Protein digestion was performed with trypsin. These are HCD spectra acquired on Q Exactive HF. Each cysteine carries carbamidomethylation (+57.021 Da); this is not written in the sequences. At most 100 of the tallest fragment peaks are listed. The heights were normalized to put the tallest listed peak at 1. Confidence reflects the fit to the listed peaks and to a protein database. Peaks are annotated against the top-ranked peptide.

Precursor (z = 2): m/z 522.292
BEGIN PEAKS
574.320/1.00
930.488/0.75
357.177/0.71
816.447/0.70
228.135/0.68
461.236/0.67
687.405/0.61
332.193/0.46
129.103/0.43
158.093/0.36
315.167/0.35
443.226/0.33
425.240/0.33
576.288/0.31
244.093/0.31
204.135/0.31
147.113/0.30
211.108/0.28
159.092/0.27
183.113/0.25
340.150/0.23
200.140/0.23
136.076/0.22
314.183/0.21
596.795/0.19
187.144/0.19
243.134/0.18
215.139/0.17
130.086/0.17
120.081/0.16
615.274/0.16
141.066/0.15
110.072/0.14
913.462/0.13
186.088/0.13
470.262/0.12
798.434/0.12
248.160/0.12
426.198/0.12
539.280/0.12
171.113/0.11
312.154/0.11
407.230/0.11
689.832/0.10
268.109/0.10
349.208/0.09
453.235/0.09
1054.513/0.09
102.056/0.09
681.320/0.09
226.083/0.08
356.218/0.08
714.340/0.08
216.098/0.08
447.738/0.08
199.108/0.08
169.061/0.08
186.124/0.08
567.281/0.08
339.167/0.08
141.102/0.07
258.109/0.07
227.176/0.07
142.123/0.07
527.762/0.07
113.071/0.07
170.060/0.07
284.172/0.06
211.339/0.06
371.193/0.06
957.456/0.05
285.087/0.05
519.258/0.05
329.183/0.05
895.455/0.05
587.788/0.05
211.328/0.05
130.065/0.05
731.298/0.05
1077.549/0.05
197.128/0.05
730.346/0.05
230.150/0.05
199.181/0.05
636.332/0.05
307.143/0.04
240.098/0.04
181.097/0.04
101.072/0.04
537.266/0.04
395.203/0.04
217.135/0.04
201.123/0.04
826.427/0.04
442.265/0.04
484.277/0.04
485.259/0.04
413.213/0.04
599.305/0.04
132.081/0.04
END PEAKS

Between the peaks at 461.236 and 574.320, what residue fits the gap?
Here the gap is 113.084, a match for leucine or isoleucine (L/I) with its residue mass of 113.084.

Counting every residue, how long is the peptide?
Peptide length = 9 residues.

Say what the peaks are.
574.320 y5 | 930.488 y8 | 357.177 b3 | 816.447 y7 | 228.135 b2 | 461.236 y4 | 687.405 y6 | 332.193 y3 | 129.103 y1-H2O | 158.093 internal QG-CO | 315.167 y3-NH3 | 443.226 y4-H2O | 244.093 internal NE | 204.135 y2 | 147.113 y1 | 211.108 b2-NH3 | 340.150 b3-NH3 | 200.140 a2 | 314.183 y3-H2O | 243.134 internal EL | 215.139 internal EL-CO | 130.086 y1-NH3 | 913.462 y8-NH3 | 186.088 internal QG | 470.262 b4 | 798.434 y7-H2O | 453.235 b4-NH3 | 102.056 Imm-E | 226.083 internal NE-H2O | 356.218 internal ELI | 216.098 internal NE-CO | 186.124 y2-H2O | 339.167 b3-H2O | 258.109 internal EQ | 227.176 internal LI | 371.193 internal IEQ | 329.183 a3 | 199.181 internal LI-CO | 240.098 internal EQ-H2O | 101.072 Imm-Q | 442.265 a4 | 484.277 internal LIEQ | 485.259 internal ELIE

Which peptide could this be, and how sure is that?
* INELIEQGK [very strong, 99%]

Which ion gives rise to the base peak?
At m/z 574.320: y5, corresponding to the last 5 residues (IEQGK), charge 1+.

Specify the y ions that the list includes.
y1, y2, y3, y4, y5, y6, y7 and y8.